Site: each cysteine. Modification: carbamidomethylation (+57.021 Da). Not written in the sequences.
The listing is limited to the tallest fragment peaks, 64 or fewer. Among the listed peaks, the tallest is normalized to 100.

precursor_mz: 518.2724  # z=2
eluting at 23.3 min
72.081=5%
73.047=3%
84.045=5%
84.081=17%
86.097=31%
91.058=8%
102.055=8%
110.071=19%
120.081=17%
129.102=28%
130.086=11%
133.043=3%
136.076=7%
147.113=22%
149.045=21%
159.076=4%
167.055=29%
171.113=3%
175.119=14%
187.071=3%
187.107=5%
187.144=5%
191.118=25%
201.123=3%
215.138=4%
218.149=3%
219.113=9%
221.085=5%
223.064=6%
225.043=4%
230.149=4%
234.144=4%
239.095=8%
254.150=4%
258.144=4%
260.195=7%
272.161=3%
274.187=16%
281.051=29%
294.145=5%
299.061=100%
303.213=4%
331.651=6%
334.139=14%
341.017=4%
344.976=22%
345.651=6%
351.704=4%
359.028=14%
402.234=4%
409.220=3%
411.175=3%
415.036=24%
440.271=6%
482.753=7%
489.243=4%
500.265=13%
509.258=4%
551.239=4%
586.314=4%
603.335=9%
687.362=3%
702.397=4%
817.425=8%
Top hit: AFDVYHRK (prob. 99%)
Modifications: none | Chemical formula: C48H70N14O12 | Theoretical neutral mass: 1034.5298 Da | Mass error: +0.5 ppm | Protein's organism: Mus musculus | Residues the ladder does not order: none
Interpreted peaks: immonium V 72.081; immonium K-NH3 84.081; immonium H 110.071; immonium F 120.081; y1-H2O+ 129.102; y1-NH3+ 130.086; immonium Y 136.076; y1+ 147.113; a2+ 191.118; b2+ 219.113; y2+ 303.213; b3+ 334.139; y5++ 351.704; y6++ 409.220; y3+ 440.271; y7++ 482.753; y4-NH3+ 586.314; y4+ 603.335; y5+ 702.397; y6+ 817.425

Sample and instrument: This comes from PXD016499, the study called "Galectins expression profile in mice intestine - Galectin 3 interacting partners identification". The material is from Mus musculus. Sample conditions: strain: C57BL/6; material: jejunum enterocytes. Digestion of the proteins employed trypsin. The technique used to fragment the peptides was HCD.